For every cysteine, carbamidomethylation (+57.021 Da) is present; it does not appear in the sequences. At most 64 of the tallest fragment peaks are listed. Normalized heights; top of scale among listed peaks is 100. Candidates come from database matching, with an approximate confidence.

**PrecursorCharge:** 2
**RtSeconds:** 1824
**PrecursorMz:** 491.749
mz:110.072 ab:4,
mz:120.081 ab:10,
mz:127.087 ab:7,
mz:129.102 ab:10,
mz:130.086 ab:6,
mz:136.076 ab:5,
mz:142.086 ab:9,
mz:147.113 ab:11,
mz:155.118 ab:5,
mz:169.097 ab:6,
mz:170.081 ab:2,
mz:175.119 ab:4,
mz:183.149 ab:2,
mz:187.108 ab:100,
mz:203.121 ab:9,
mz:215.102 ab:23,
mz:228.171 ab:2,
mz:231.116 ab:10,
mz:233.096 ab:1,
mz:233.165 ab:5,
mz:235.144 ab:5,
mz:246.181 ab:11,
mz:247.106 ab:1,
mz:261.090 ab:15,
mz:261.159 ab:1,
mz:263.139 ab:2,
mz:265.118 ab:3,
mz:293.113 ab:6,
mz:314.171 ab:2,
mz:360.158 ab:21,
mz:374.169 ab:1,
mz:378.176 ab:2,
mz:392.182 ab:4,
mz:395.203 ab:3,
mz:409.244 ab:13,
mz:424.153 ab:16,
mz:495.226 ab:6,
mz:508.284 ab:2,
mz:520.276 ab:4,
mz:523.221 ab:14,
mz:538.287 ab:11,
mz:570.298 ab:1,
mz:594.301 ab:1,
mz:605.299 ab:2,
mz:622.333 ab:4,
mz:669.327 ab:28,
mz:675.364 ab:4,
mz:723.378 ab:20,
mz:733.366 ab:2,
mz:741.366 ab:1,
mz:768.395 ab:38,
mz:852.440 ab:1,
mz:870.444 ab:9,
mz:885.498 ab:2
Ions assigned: 147.11 [y1] | 246.18 [y2] | 409.24 [y3] | 538.29 [y4] | 669.33 [y5] | 768.40 [y6] | 215.10 [b2] | 314.17 [b3] | 129.10 [y1-H2O] | 130.09 [y1-NH3] | 228.17 [y2-H2O] | 520.28 [y4-H2O] | 187.11 [a2] | 203.12 [int(VM-CO)] | 231.12 [int(VM)] | 233.10 [int(ME-CO)] | 235.14 [int(YV-CO)] | 261.09 [int(ME)] | 263.14 [int(YV)] | 265.12 [int(EY-CO)] | 293.11 [int(EY)] | 360.16 [int(VME)] | 374.17 [int(EYV-H2O)] | 392.18 [int(EYV)] | 424.15 [int(MEY)] | 523.22 [int(VMEY)] | 136.08 [Y immonium]
Top candidate: DVVMEYVK (prob. 99%)
Modifications: none; Chemical formula: C44H71N9O14S; Monoisotopic mass: 981.4841 Da; Intensity explained: 76%; Cleavages seen: 6 of 7; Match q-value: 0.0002; Source protein: 40S ribosomal protein S12 (LOC552266, A0A7M7GNL4); Taxon: Apis mellifera; Residues the ladder does not order: D1-V2
Likely interfering peptide: IFTNLYGR [z=2] - 175.12 [y1] | 261.16 [b2] | 395.20 [y3] | 508.28 [y4] | 622.33 [y5] | 723.38 [y6] | 870.44 [y7]

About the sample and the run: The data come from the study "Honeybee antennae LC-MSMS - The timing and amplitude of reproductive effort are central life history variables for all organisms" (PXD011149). Material from Apis mellifera was analysed. Protein digestion was performed with trypsin. MS instrument: Q Exactive.